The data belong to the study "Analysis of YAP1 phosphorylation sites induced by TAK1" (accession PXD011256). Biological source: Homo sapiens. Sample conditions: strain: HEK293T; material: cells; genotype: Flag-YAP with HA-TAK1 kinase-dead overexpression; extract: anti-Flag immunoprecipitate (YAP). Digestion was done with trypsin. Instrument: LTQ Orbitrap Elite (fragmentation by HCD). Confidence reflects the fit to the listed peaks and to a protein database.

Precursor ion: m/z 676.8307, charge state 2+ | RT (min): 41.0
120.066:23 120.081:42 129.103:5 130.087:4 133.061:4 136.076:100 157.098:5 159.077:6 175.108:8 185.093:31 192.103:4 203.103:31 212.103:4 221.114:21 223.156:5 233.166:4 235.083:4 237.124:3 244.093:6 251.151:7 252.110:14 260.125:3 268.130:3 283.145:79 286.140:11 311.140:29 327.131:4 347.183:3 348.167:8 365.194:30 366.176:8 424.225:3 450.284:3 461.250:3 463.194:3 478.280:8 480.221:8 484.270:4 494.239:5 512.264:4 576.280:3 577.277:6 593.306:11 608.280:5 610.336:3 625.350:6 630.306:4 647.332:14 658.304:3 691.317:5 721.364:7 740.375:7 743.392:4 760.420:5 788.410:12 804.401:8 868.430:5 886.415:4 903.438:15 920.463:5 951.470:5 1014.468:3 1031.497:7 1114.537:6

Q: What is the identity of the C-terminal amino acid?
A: T, that is, threonine.

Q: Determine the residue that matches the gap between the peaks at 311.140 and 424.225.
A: gap=113.085; residue=leucine or isoleucine (L/I); residue mass=113.084

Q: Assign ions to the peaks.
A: 120.066 -> y1 | 221.114 -> y2 | 311.140 -> b2 | 424.225 -> b3 | 788.410 -> b6 | 903.438 -> b7 | 1031.497 -> b8 | 203.103 -> y2-H2O | 658.304 -> b5-NH3 | 886.415 -> b7-NH3 | 1014.468 -> b8-NH3 | 1114.537 -> b9-H2O | 283.145 -> a2 | 760.420 -> a6 | 223.156 -> int(HI-CO) | 244.093 -> int(DQ) | 251.151 -> int(HI) | 252.110 -> int(NH) | 365.194 -> int(LNH) | 366.176 -> int(HID) | 478.280 -> int(LNHI) | 480.221 -> int(NHID) | 494.239 -> int(HIDQ) | 512.264 -> int(FLNH) | 120.081 -> immonium F | 136.076 -> immonium Y

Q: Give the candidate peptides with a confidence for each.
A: YFLNHIDQTTT
Assignment confidence: confident
Other contenders: nothing close